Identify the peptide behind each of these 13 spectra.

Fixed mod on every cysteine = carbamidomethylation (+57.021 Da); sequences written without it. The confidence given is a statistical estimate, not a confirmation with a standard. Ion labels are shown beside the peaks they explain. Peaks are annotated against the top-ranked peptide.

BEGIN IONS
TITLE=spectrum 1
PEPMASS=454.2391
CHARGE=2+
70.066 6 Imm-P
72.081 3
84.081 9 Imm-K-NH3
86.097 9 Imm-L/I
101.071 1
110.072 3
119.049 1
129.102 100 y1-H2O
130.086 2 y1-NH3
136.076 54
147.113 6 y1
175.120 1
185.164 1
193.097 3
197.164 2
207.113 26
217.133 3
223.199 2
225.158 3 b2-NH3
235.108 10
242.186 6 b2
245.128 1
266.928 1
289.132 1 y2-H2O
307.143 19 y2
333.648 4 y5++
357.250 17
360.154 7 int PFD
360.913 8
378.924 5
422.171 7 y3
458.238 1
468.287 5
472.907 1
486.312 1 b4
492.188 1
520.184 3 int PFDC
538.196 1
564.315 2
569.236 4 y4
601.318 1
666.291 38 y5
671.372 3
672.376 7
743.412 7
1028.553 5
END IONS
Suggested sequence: LKPFDCK (confidence 99%)
Mass error: +0.4 ppm
Bonds covered: 5 of 6
Stretches of unproven order: L1-K2

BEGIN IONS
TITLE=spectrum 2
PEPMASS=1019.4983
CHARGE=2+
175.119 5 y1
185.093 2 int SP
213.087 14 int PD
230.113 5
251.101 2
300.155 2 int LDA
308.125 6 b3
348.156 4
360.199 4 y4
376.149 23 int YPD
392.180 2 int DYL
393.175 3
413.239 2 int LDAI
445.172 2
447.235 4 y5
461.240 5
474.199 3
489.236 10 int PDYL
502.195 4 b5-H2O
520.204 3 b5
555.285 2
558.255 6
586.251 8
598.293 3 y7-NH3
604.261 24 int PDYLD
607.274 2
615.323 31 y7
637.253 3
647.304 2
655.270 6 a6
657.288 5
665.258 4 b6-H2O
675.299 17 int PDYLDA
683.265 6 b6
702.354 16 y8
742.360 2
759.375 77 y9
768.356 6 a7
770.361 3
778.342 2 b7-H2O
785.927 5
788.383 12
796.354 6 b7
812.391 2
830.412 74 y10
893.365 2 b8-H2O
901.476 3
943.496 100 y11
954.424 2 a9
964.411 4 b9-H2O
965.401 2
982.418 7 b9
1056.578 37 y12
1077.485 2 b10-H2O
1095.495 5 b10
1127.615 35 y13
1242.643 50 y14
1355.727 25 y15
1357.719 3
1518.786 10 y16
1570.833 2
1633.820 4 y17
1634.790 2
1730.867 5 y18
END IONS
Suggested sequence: SGYPDYLDAILAGSPASGGAR (confidence 99%)
Mass error: +0.8 ppm
Bonds covered: 15 of 20
Stretches of unproven order: S1-Y3, P15-A16, G18-A20

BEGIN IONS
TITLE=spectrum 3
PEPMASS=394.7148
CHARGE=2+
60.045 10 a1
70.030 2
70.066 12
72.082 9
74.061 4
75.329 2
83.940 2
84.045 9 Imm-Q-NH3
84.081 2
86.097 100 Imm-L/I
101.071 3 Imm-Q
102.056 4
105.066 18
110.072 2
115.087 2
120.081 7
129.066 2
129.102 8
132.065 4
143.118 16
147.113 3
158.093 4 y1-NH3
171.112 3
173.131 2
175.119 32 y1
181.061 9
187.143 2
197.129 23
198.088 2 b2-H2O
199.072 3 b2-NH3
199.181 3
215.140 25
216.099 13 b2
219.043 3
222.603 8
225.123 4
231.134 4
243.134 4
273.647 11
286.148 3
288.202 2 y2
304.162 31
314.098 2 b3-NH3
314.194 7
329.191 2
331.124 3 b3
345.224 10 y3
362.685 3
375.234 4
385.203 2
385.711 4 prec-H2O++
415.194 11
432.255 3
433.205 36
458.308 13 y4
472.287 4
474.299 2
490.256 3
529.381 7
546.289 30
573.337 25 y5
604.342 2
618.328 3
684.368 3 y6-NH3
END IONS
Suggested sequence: SQDLGLR (confidence 98%)
Mass error: -4.8 ppm
Bonds covered: 5 of 6
Stretches of unproven order: S1-Q2

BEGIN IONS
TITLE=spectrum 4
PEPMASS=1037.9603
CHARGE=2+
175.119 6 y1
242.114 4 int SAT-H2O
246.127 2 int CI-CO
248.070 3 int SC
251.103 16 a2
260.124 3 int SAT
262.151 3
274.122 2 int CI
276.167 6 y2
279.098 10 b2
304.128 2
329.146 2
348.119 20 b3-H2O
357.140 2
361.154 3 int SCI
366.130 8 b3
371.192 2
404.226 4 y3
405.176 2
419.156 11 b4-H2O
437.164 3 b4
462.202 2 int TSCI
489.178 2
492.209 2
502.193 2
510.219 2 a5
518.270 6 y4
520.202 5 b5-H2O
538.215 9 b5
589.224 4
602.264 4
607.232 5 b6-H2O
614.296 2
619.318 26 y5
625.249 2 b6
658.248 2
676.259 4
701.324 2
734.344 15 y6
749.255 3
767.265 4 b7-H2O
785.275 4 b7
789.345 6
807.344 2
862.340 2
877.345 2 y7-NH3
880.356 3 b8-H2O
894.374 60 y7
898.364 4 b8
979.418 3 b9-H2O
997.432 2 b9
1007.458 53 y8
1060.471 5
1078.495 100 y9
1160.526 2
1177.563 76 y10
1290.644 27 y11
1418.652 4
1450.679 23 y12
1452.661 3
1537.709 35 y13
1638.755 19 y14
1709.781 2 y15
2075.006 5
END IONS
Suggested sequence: DYSATSCIVALCDTNQTR (confidence 99%)
Mass error: -1.7 ppm
Bonds covered: 16 of 17
Stretches of unproven order: D1-Y2

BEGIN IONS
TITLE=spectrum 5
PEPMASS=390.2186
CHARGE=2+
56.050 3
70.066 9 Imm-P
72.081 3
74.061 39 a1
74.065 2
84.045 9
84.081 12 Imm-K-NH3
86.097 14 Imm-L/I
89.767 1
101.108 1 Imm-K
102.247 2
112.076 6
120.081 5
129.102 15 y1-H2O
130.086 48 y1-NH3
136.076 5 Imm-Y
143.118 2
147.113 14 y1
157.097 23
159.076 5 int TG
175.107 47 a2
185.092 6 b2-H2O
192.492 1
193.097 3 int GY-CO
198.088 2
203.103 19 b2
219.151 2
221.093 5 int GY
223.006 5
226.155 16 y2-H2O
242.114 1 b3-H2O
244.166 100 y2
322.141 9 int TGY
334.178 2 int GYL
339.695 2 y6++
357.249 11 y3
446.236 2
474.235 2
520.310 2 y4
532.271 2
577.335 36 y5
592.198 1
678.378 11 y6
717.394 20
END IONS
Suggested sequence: TTGYLPK (confidence 99%)
Mass error: +0.2 ppm
Bonds covered: 6 of 6
Stretches of unproven order: none

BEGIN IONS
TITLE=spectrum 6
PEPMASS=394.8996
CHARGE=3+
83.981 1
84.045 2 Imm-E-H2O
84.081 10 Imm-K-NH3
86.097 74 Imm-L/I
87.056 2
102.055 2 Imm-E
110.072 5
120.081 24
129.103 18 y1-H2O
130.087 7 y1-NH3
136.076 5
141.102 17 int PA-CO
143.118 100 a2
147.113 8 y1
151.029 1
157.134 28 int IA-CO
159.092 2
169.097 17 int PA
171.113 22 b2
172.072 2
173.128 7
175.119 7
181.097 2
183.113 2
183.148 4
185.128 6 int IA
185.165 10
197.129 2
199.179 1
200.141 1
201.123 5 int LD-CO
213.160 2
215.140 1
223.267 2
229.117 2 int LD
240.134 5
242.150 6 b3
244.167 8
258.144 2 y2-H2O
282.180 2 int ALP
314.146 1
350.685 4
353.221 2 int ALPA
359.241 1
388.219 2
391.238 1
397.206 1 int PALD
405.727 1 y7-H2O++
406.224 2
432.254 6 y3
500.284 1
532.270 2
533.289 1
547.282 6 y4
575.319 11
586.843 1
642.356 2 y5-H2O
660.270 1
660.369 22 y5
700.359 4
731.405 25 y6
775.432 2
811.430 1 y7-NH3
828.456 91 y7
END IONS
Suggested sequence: GIALPALDREK (confidence 99%)
Mass error: +0.1 ppm
Bonds covered: 8 of 10
Stretches of unproven order: G1-I2, R9-E10

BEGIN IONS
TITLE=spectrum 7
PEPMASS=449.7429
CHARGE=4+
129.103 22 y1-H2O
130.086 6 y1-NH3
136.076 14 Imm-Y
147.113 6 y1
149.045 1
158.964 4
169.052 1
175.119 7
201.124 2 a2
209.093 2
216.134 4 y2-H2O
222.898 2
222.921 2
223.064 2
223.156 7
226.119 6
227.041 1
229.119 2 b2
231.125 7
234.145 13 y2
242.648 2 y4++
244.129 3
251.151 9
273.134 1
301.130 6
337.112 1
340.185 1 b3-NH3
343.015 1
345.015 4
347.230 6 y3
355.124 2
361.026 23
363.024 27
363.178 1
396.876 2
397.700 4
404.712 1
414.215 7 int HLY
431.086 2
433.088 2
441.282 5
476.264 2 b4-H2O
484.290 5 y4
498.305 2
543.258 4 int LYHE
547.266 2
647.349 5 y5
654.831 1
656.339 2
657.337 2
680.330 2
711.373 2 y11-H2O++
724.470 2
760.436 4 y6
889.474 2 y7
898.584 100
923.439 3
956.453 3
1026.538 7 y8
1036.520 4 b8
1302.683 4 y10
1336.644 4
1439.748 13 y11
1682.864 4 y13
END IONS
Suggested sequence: IDKHLYHELYHLSK (confidence 99%)
Mass error: +0.4 ppm
Bonds covered: 12 of 13
Stretches of unproven order: L5-Y6

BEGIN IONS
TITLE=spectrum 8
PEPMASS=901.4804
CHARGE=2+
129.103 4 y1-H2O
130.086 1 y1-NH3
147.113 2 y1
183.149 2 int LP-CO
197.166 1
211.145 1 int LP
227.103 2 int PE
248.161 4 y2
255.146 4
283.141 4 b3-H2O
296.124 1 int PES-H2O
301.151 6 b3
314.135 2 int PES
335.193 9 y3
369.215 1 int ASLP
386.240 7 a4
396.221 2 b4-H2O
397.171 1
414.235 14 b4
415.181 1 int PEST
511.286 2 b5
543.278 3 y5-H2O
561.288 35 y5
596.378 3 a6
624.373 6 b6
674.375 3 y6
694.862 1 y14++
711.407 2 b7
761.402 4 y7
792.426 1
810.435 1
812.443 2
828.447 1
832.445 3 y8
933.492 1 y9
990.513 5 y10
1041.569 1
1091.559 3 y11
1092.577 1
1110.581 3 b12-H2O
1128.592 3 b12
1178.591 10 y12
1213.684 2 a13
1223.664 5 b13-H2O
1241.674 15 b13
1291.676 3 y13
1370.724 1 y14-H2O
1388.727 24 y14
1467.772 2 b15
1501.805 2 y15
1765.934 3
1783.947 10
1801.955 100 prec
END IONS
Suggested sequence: KGDLPISTGTASLPESTK (confidence 99%)
Mass error: -0.4 ppm
Bonds covered: 14 of 17
Stretches of unproven order: K1-D3, P14-E15

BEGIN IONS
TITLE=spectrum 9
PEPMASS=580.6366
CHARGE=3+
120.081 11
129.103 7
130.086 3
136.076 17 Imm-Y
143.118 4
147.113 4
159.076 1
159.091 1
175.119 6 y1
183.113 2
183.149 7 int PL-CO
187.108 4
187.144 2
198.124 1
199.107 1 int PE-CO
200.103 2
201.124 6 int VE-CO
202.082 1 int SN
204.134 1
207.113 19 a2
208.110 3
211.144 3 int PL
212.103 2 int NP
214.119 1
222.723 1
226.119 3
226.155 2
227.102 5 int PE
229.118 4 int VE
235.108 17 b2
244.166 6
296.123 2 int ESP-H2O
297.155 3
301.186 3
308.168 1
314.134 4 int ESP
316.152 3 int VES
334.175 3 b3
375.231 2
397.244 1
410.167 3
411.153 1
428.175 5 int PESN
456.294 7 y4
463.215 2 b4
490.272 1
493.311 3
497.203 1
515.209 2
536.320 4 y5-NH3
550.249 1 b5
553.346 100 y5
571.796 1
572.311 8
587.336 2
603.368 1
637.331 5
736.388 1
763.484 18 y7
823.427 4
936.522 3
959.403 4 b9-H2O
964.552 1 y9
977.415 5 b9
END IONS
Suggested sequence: AYVESPESNPLPPALR (confidence 99%)
Mass error: -0.6 ppm
Bonds covered: 9 of 15
Stretches of unproven order: A1-Y2, P6-E7, S8-N9, P10-L11, P13-L15

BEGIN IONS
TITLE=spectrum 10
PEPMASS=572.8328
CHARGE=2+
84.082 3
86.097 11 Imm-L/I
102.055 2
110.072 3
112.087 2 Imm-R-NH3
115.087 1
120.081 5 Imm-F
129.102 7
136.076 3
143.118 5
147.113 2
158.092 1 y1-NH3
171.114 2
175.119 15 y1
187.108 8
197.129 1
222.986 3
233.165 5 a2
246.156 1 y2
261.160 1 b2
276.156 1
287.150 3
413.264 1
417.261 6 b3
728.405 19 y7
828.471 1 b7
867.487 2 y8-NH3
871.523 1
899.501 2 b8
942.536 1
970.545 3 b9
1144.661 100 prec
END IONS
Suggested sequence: LFRPSLNAAR (confidence 99%)
Mass error: -0.2 ppm
Bonds covered: 5 of 9
Stretches of unproven order: L1-F2, P4-N7

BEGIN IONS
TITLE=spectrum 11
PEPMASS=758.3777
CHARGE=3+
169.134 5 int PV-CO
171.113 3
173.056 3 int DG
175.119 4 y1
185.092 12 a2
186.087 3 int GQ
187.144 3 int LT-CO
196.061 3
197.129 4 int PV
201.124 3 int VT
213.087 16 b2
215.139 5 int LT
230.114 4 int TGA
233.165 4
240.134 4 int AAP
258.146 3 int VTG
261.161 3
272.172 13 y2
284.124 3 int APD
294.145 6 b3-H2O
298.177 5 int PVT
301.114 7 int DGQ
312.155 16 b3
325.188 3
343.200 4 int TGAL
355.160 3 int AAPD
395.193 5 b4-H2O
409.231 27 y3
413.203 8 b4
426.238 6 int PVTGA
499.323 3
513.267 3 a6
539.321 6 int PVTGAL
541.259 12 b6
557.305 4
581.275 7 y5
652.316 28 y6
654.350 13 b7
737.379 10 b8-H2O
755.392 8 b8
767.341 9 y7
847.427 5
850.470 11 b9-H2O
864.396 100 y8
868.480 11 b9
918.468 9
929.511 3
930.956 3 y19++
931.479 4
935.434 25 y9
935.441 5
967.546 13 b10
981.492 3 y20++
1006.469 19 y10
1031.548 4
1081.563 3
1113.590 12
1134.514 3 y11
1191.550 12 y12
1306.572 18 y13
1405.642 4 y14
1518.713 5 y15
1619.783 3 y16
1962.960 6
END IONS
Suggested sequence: DPVTGALTLVDGQAAPDAGDHPR (confidence 98%)
Mass error: +1.3 ppm
Bonds covered: 19 of 22
Stretches of unproven order: D1-P2, G5-A6, G19-D20

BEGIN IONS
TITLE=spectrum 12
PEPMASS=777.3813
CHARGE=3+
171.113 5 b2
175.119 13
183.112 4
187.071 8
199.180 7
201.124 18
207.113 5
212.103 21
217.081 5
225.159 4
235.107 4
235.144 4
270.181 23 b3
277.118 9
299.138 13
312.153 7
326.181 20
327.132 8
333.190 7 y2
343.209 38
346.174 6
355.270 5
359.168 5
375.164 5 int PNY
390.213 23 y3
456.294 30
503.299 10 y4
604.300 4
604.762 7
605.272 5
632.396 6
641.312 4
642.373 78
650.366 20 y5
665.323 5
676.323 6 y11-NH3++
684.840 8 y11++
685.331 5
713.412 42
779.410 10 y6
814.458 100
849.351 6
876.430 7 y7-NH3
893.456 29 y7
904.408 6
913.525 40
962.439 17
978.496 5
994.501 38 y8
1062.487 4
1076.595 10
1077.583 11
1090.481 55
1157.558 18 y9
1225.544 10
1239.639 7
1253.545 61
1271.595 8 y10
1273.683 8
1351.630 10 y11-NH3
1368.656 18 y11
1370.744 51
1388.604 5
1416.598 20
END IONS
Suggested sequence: LGVLSESFEPNYTNEFLGWK (confidence 99%)
Mass error: -2.0 ppm
Bonds covered: 12 of 19
Stretches of unproven order: L1-G2, L4-E9, W19-K20

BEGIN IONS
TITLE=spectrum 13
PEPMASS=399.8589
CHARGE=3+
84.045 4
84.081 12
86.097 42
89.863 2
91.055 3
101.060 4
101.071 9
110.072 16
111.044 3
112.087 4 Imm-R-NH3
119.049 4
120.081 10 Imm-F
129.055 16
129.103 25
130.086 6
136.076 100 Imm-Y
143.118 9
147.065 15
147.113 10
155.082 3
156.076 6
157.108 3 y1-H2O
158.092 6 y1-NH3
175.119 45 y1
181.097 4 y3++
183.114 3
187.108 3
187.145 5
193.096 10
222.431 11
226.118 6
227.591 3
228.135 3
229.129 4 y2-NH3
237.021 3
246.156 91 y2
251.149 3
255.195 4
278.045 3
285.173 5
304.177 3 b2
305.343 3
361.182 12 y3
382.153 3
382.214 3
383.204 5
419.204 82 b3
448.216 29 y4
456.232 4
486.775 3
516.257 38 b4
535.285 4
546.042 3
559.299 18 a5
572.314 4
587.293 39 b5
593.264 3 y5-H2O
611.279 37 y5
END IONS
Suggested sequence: RFDPAYSDAR (confidence 99%)
Mass error: -2.1 ppm
Bonds covered: 8 of 9
Stretches of unproven order: R1-F2

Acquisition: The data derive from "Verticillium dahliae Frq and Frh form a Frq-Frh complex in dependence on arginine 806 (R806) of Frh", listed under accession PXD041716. The sample was obtained from Verticillium dahliae JR2. Digest: trypsin. Spectra from Q Exactive HF. Peaks come from MaxQuant's processed lists, in which most multiply charged fragments are given as 1+.